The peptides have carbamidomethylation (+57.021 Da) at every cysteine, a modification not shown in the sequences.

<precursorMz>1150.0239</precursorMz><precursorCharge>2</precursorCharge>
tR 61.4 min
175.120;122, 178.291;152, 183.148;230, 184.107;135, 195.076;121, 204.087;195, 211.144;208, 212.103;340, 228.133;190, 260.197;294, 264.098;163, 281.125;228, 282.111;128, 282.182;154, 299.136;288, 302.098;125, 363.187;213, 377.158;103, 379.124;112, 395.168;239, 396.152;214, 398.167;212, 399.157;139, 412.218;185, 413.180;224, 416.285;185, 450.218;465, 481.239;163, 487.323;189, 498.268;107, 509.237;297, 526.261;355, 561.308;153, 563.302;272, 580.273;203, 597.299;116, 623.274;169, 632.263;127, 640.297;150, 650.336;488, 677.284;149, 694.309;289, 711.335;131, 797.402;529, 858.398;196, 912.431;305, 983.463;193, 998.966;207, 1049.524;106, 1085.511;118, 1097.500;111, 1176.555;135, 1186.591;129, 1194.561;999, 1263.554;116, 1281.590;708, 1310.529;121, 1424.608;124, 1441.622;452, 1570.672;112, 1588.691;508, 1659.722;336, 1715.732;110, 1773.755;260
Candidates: {"NPSNLNAFCSPNADFSLSSEK": 0.99}
Mods: only the fixed ones
Formula: C97H147N27O36S
Monoisotopic mass: 2298.0223 Da
Precursor mass error: +4.8 ppm
Intensity explained: 73%
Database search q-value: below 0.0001
Organism: Zalophus californianus
Measured neutral mass: 2298.033 Da
Residues whose order the peaks leave open: N1-P2, S19-K21
What each peak is: 363.19 is y3; 450.22 is y4; 563.30 is y5; 650.34 is y6; 797.40 is y7; 912.43 is y8; 983.46 is y9; 1097.50 is y10; 1194.56 is y11; 1281.59 is y12; 1441.62 is y13; 1588.69 is y14; 1659.72 is y15; 1773.76 is y16; 212.10 is b2; 299.14 is b3; 413.18 is b4; 526.26 is b5; 640.30 is b6; 711.34 is b7; 858.40 is b8; 1176.56 is y11-H2O; 1424.61 is y13-NH3; 1570.67 is y14-H2O; 195.08 is b2-NH3; 281.13 is b3-H2O; 282.11 is b3-NH3; 395.17 is b4-H2O; 396.15 is b4-NH3; 509.24 is b5-NH3; 623.27 is b6-NH3; 694.31 is b7-NH3; 184.11 is a2; 498.27 is a5; 228.13 is internal-NL; 398.17 is internal-PNAD; 412.22 is internal-PSNL; 597.30 is internal-PSNLNA; 632.26 is internal-PNADFS

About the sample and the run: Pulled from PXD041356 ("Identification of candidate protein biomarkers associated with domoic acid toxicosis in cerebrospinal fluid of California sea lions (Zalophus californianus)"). Sample species: Zalophus californianus. Experimental condition: material: cerebrospinal fluid; setting: stranded animals in rehabilitation, collected post-mortem. The digest was prepared with trypsin. Acquisition was done on Orbitrap Fusion Lumos.